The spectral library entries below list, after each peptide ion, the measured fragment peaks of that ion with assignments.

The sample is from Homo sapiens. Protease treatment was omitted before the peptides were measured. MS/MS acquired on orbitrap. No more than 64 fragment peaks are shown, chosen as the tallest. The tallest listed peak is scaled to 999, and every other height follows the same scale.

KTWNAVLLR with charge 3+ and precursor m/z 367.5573
120.081 385
123.042 150
123.081 202
129.103 563
130.065 122
132.081 92
136.076 376
139.076 123
153.055 94
158.093 89 y1-NH3
169.087 130
175.120 430 y1
178.087 806
179.107 70
181.085 178
193.085 98
195.101 125
199.181 120
209.079 147
212.176 83
221.117 56
223.095 81
234.617 57
237.111 78
253.106 159
253.142 111
271.177 126 y2-NH3
279.121 212
279.158 95
288.135 62
288.204 271 y2
293.136 88
303.160 73
305.174 58
307.117 99
307.152 162
309.133 83
309.170 75
313.144 54
317.176 153
321.132 62
321.167 74
331.152 75
349.127 107
349.165 217
349.202 73
372.168 47 int(WNA)
384.263 59 y3-NH3
401.288 999 y3
500.357 258 y4
510.269 55
513.247 222 b4-NH3
521.289 82
529.277 106
530.273 63 b4
571.397 51 y5
577.281 79
584.284 138 b5-NH3
601.310 109 b5
750.500 47
824.403 53
824.549 121
838.563 92
937.637 154
Chance of being right: 99%

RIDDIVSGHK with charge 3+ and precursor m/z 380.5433
120.081 309
123.045 57
129.103 855 y1-H2O
130.087 360 y1-NH3
136.076 675
147.113 438 y1
155.118 64
157.109 59
165.055 290
173.129 95
182.082 296
183.113 81
201.124 86
203.104 57
213.124 60
221.129 76
223.156 116
229.119 54
230.151 122
235.145 122
240.135 74
248.162 245
249.124 66
251.151 130
270.194 86 b2
282.121 104 int(SGH)
284.174 74 y2
311.147 59
315.182 49
333.193 59
349.208 275
351.167 63
363.143 52
363.248 56
377.219 90
385.220 133 b3
401.233 105
414.250 57
418.261 81
423.273 75
428.226 203 y4
428.262 86
431.274 81
462.292 64
495.221 98
497.285 53
500.248 999 b4
515.292 119
527.298 103 y5
529.328 137
530.339 77
546.356 67
586.369 145
613.331 182 b5
614.362 52
616.333 68
639.413 79
657.425 60
660.303 57
758.483 59
761.372 270
895.560 75
930.593 345
958.589 71
Chance of being right: 99%

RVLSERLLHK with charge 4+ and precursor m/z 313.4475
123.042 59
123.081 129
125.060 58
129.103 460 y1-H2O
130.087 291 y1-NH3
136.076 207
143.118 73
147.113 255 y1
149.024 265
151.076 56
157.109 363
169.086 452
169.134 88
173.129 123
181.084 258
183.063 119
189.091 67
193.123 57
195.101 68
207.102 76
207.139 53
211.156 117
217.085 55
225.113 53
228.183 821 a2
242.093 318
242.198 69
249.113 92
251.127 58
253.108 60
256.178 999 b2
259.134 46
266.162 132 y2-H2O
267.124 80
267.159 68
270.194 100
277.108 89
277.144 70
284.173 93 y2
285.157 46
295.117 155
295.152 95
311.147 87
333.134 92
341.267 78 a3
368.709 56
369.261 99 b3
373.184 180 int(SER)
458.273 57
469.241 42
486.268 160 int(LSER)
497.290 83
512.320 51 int(ERLL)
569.303 74
571.358 313
599.353 480
708.417 453
712.437 44
736.412 297
741.437 216 b6
754.425 310
777.476 42 y6-H2O
864.506 180 y7-H2O
882.516 313 y7
Chance of being right: 99%

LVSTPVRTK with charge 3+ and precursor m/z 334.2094
120.081 32
129.103 315 y1-H2O
130.087 143 y1-NH3
136.076 41
141.102 32
143.082 111
147.113 133 y1
159.113 29
161.093 107 int(ST-CO)
169.098 26
169.134 35 int(PV-CO)
171.150 62
175.120 24
185.165 213 a2
189.088 55 int(ST)
197.129 24 int(PV)
216.135 24
225.099 34
234.146 54
235.172 73
236.648 35
246.182 35
270.194 24
271.165 162
281.103 24
305.184 23
327.215 38
338.183 26
341.213 53
351.220 34 y6²⁺
377.205 146
402.237 49
402.706 27
403.177 94
404.262 40 y3
406.725 23
411.716 23
420.721 55
430.263 36
446.274 30
451.304 58
452.242 24
459.305 25
472.289 113
475.253 88
489.249 43
502.246 101
503.332 129 y4
524.296 44
543.271 42
571.270 58
582.374 54 y5-H2O
583.355 49 y5-NH3
600.384 999 y5
633.334 41
642.341 61
667.324 80
670.332 55
672.326 33
701.430 57 y6
729.375 23
788.464 130 y7
804.405 23
1173.772 33
Chance of being right: 99%

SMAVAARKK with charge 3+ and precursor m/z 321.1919
129.103 88 y1-H2O
130.069 19
130.087 31 y1-NH3
143.082 587 int(AA)
143.118 399 int(AV-CO)
147.113 33 y1
171.077 15
171.113 105 int(AV)
175.091 47 int(MA-CO)
191.085 224 a2
203.086 39 int(MA)
211.120 11
219.081 40 b2
242.151 12 int(AVA)
268.178 15
275.208 11 y2
278.191 20
291.167 10
299.184 35 int(AAR)
301.177 15
317.195 14
327.725 16
356.242 12 int(ARK)
362.205 10
374.252 12
414.282 15 y3-NH3
427.279 49 int(AARK)
431.310 18 y3
445.289 110
484.336 13 y4-H2O
485.321 17 y4-NH3
502.347 138 y4
526.347 20
544.359 34
555.375 41
556.358 94 y5-NH3
573.385 999 y5
586.380 22
597.385 31
615.395 43
623.411 20
655.429 13 y6-NH3
672.453 262 y6
743.490 178 y7
826.528 17
Chance of being right: 99%